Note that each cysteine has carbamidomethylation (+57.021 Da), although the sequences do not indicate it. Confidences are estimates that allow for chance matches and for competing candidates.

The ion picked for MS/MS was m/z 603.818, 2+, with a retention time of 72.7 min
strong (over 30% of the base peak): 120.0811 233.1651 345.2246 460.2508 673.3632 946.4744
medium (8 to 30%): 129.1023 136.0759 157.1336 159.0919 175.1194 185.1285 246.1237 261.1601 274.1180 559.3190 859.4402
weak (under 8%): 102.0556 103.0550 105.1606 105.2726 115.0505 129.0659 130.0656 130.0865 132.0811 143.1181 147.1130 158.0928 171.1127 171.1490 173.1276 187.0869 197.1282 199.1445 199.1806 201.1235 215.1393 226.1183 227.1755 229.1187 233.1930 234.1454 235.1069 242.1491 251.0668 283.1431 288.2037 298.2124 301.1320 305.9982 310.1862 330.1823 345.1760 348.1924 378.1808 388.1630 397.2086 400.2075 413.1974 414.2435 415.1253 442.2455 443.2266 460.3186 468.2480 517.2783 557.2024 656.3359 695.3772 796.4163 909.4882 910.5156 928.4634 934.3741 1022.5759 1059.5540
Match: FISWNVN(deam)GIR (99%)
PTMs: deamidation on N7
Calculated monoisotopic mass: 1205.6193 Da
Matched intensity: 79%
Organism: Clostridioides difficile
Observed mass: 1205.621 Da
Assigned peaks: 120.0811 -> Imm-F | 143.1181 -> internal GI-CO | 158.0928 -> y1-NH3+ | 159.0919 -> Imm-W | 171.1127 -> internal GI | 173.1276 -> internal IS-CO | 175.1194 -> y1+ | 201.1235 -> internal IS | 233.1651 -> a2+ | 246.1237 -> internal SW-CO | 261.1601 -> b2+ | 274.1180 -> internal SW | 288.2037 -> y2+ | 301.1320 -> internal WN | 330.1823 -> b3-H2O+ | 345.2246 -> y3+ | 348.1924 -> b3+ | 388.1630 -> internal SWN | 443.2266 -> y4-NH3+ | 460.2508 -> y4+ | 559.3190 -> y5+ | 656.3359 -> y6-NH3+ | 673.3632 -> y6+ | 859.4402 -> y7+ | 928.4634 -> y8-H2O+ | 946.4744 -> y8+ | 1059.5540 -> y9+

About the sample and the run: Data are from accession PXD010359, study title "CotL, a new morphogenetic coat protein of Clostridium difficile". This one is from Clostridioides difficile 630. The peptides result from digestion with trypsin. The mass spectrometer used was Q Exactive HF, with HCD as the fragmentation method.